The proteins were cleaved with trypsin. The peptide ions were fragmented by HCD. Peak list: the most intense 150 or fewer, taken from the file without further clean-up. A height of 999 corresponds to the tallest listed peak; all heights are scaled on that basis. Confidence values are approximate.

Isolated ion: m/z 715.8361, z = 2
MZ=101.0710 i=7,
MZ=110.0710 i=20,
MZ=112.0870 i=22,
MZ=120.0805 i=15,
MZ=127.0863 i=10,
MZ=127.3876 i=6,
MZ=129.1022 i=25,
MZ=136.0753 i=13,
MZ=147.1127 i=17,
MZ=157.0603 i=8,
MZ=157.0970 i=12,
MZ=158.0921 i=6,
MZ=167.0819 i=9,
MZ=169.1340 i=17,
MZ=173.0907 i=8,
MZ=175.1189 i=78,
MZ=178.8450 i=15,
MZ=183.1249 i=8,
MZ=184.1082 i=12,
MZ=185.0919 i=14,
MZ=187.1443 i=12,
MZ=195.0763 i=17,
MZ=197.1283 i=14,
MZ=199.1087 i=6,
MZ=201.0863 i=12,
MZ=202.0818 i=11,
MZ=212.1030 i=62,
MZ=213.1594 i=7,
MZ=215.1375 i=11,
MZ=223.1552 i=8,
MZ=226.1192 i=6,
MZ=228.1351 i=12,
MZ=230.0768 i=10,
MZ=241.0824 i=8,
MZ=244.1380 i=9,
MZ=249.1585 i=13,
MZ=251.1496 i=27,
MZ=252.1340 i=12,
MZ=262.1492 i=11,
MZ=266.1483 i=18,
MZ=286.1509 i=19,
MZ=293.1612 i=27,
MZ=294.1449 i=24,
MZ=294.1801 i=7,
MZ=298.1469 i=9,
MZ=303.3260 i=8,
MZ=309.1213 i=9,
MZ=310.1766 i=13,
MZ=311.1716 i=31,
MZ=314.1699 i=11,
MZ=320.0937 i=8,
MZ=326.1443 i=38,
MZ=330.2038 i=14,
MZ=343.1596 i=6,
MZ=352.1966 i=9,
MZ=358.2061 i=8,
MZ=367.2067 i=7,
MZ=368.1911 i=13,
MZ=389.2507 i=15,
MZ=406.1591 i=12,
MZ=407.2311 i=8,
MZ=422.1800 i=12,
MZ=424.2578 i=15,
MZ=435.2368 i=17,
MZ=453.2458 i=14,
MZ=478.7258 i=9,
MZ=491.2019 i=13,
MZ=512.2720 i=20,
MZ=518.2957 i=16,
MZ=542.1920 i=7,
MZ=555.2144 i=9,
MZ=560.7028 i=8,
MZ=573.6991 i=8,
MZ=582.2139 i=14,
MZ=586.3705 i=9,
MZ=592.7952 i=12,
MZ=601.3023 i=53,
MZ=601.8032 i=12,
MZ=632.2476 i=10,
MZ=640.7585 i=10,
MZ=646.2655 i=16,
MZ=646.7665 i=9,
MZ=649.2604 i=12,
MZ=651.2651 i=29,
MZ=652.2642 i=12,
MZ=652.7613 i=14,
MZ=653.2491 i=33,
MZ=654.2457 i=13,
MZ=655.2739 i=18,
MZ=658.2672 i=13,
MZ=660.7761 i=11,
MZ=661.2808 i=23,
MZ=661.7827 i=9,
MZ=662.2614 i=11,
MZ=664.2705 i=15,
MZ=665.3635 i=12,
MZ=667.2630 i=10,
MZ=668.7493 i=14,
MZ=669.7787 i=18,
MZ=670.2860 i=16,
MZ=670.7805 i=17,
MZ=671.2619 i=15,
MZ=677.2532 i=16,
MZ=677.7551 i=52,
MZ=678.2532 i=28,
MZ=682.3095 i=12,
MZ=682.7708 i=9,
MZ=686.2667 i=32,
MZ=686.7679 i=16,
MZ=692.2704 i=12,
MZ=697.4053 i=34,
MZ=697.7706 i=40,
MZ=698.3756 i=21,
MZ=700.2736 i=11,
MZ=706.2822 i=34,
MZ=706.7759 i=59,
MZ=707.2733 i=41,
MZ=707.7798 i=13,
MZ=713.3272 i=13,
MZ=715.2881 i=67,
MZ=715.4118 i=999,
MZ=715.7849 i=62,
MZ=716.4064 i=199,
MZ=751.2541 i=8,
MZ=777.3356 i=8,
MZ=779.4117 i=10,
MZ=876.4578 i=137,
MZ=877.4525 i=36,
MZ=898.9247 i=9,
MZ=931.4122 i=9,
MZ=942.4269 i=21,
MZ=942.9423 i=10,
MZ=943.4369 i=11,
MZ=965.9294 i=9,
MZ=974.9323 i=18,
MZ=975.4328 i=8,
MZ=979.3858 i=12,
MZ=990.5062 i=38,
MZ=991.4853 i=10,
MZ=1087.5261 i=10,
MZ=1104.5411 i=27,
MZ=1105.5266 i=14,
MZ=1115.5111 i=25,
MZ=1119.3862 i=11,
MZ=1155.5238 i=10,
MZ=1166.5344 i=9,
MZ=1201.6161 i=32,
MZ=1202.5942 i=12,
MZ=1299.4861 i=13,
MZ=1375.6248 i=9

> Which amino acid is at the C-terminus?
Residue: arginine (R).

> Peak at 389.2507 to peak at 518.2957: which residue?
Gap: 129.0450 | Match: glutamate (E) | Residue mass: 129.0426

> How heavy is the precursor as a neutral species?
1429.658 Da [(m/z − 1.00728) × 2].

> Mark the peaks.
y1 (175.12) | y3 (389.25) | y4 (518.30) | y5 (665.36) | y6 (779.41) | y7 (876.46) | y8 (990.51) | y9 (1104.54) | y10 (1201.62) | y10²⁺ (601.30) | b2 (230.08) | b5 (555.21) | y1-NH3 (158.09) | y9-NH3 (1087.53) | y10-NH3²⁺ (592.80) | b3-H2O (309.12) | a2 (202.08) | internal-PNN (326.14) | imm R-NH3 (112.09) | imm F (120.08) | y10²⁺ isotope (601.80)

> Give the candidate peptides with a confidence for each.
NDPNNPNFETLR [99%]

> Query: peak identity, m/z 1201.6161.
m/z 1201.6161 is y10: the last 10 residues (PNNPNFETLR), charge 1+.

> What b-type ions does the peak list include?
b2 and b5.

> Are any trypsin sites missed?
Zero missed sites.